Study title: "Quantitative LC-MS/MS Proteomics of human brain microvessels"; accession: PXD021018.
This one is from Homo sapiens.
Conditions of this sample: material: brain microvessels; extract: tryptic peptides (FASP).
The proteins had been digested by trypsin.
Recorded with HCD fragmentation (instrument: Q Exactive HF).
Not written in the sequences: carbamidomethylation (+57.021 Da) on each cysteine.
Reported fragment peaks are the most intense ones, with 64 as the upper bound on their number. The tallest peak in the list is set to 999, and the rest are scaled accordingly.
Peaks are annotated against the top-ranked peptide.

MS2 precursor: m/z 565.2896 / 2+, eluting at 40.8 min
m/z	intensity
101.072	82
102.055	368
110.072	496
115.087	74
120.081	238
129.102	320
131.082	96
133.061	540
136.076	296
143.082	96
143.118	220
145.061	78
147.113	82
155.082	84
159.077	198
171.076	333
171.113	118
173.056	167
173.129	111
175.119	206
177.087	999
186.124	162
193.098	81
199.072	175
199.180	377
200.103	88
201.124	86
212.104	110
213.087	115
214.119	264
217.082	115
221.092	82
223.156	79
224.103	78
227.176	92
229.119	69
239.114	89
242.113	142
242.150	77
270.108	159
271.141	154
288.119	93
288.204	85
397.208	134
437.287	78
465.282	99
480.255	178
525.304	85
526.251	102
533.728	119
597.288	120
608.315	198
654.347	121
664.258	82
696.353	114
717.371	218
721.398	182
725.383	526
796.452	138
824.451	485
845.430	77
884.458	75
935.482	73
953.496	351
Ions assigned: y2 +SA at 177.087; b5 at 525.304; b6 +E at 654.347; b7 +A at 725.383; b8 +V at 824.451; b9 +E at 953.496; y2-H2O at 159.077; y3-H2O at 288.119; b9-H2O at 935.482; a8 at 796.452; int. PGLE at 397.208; int. PGLEE at 526.251; int. PGLEEA at 597.288; immonium E at 102.055
Possible sequences:
#1 KPGLEEAVESA, 0.99
Modifications: none
Chemical formula: C48H80N12O19
Calculated monoisotopic mass: 1128.5663 Da
Matched intensity: 33%
Cleavages seen: 5 of 10
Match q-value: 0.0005
Cleavage: one end was not made by the enzyme